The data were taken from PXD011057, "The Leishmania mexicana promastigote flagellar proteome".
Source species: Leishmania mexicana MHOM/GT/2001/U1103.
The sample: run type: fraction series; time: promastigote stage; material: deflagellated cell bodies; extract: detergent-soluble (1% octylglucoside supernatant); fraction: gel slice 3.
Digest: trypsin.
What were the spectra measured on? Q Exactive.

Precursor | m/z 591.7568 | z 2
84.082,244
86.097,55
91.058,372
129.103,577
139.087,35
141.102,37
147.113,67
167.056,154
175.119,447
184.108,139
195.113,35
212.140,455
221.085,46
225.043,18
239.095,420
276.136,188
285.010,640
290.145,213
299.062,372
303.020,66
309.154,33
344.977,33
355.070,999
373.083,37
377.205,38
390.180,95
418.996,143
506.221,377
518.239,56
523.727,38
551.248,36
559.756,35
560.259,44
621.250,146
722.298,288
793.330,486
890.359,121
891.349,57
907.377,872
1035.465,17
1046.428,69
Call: M[Oxidation]KNATDSEDR (confidence 99%)
Modified residues: oxidation on M1
Chemical formula: C44H75N15O21S
Error: +0.7 ppm
Bond coverage: 8 of 9
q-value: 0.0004
Species: Leishmania mexicana
Assignments: 84.082 [imm(K-NH3)]; 175.119 [y1]; 212.140 [b2-CH4SO]; 276.136 [b2]; 290.145 [y2]; 390.180 [b3]; 506.221 [y4]; 518.239 [y9++]; 559.756 [precursor-CH4SO++]; 560.259 [precursor-CH4SO++ isotope]; 621.250 [y5]; 722.298 [y6]; 793.330 [y7]; 890.359 [y8-NH3]; 907.377 [y8]; 1035.465 [y9]